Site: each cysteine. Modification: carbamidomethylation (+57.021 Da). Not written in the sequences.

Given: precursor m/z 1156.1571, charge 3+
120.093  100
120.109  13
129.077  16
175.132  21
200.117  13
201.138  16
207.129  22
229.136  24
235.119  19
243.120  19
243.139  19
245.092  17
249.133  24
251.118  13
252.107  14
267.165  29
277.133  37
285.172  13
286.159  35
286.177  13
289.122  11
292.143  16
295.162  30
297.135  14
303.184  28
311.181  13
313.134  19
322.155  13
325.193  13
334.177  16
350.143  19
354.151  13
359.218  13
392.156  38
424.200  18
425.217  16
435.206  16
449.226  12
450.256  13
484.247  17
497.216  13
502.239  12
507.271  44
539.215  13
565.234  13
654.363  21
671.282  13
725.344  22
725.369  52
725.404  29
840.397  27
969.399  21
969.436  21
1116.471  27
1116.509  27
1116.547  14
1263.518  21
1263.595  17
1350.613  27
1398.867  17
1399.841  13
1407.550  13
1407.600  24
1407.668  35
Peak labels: 303.18 y3 | 450.26 y4 | 507.27 y5 | 725.37 y7 | 840.40 y8 | 969.44 y9 | 1116.51 y10 | 1263.60 y11 | 1350.61 y12 | 1407.60 y13 | 484.25 b5 | 229.14 y2-NH3 | 286.16 y3-NH3 | 539.22 int. DFFE
Plausible peptides:
#1 GLNQAGTSQSDFSDFFEDLGSFFEDAFGFGAR (90%)
Mods: none | Bond coverage: 11 of 31 | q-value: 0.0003 | Source protein: Chaperone protein DnaJ (dnaJ, Q9ZJQ2) | Organism: Helicobacter pylori | Observed mass: 3465.449 Da

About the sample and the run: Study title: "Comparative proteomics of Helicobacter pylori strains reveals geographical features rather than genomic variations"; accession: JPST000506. The digesting enzyme was trypsin.